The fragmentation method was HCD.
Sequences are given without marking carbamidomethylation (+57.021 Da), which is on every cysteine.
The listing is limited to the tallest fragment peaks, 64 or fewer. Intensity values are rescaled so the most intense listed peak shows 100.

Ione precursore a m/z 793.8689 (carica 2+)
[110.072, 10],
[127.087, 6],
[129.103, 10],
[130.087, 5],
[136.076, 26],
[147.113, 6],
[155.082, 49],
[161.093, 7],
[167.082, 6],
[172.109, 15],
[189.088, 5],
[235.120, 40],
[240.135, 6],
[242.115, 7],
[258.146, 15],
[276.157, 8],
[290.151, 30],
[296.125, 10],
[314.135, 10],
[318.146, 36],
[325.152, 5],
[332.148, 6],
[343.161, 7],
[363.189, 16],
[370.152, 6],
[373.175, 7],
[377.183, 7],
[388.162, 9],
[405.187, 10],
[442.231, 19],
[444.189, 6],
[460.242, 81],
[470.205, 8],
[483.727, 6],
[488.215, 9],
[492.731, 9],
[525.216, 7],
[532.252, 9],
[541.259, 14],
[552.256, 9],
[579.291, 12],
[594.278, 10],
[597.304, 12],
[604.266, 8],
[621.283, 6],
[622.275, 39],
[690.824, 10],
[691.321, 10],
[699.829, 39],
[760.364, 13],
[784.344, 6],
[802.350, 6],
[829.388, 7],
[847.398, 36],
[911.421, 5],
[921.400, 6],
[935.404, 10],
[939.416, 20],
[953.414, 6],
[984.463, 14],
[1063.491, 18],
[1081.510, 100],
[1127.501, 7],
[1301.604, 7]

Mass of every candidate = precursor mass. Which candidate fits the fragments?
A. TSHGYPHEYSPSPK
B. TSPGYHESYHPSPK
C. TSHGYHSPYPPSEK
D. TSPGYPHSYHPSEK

D, TSPGYPHSYHPSEK.

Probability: 99%
Peak assignments:
110.072 → Imm-H
127.087 → int PG-CO
129.103 → y1-H2O
130.087 → y1-NH3
136.076 → Imm-Y
147.113 → y1
155.082 → int PG
161.093 → a2
189.088 → b2
235.120 → int PH
242.115 → int SPG
258.146 → a3
276.157 → y2
296.125 → int PSE-H2O
314.135 → int PSE
318.146 → int PGY
325.152 → b4-H2O
343.161 → b4
363.189 → y3
370.152 → int HSY-H2O
388.162 → int HSY
405.187 → b8-H2O++
442.231 → y4-H2O
460.242 → y4
483.727 → y8-H2O++
488.215 → b5-H2O
492.731 → y8++
532.252 → y9-H2O++
541.259 → y9++
552.256 → int PGYPH
579.291 → y5-H2O
597.304 → y5
622.275 → int PHSYH
690.824 → y12-H2O++
691.321 → y12-NH3++
699.829 → y12++
760.364 → y6
829.388 → y7-H2O
847.398 → y7
984.463 → y8
1063.491 → y9-H2O
1081.510 → y9
1127.501 → b10
1301.604 → y11